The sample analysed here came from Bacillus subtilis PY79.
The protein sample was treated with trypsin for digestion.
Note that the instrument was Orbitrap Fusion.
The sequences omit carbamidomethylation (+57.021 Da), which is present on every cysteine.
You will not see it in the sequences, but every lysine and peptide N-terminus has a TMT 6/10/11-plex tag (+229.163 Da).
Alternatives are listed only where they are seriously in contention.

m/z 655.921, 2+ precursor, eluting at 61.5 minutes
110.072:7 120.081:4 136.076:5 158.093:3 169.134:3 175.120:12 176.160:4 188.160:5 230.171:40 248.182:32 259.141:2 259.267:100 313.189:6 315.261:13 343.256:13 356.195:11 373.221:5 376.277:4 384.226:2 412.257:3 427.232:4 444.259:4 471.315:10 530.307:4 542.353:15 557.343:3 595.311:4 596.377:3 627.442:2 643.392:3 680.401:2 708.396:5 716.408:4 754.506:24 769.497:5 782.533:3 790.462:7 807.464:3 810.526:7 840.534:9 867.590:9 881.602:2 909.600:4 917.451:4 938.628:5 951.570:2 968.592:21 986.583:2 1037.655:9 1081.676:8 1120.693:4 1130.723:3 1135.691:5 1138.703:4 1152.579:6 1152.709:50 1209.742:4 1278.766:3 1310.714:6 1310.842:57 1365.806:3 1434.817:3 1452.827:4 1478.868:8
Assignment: IQAIVIAPTR
Confidence: very strong
PTMs: only the fixed ones
Monoisotopic mass: 1309.8285 Da
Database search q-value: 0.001
Protein match: DEAD-box ATP-dependent RNA helicase CshA (cshA, P96614)
Position in protein: 72-81
Neutral mass: 1309.827 Da
Termini: one end was not made by the enzyme
Identified fragments:
ion	m/z
y(1)	175.120
y(3)	373.221
y(4)	444.259
y(5)	557.343
y(7)	769.497
y(8)	840.534
y(9)	968.592
b(1)	343.256
b(2)	471.315
b(3)	542.353
b(5)	754.506
b(6)	867.590
b(7)	938.628
y(1)-NH3	158.093
y(2)-NH3	259.141
y(3)-NH3	356.195
y(4)-NH3	427.232
y(8)-NH3^2	412.257
y(9)-NH3	951.570
a(1)	315.261
precursor	1310.842
int(QAI)	313.189
whole tag	230.171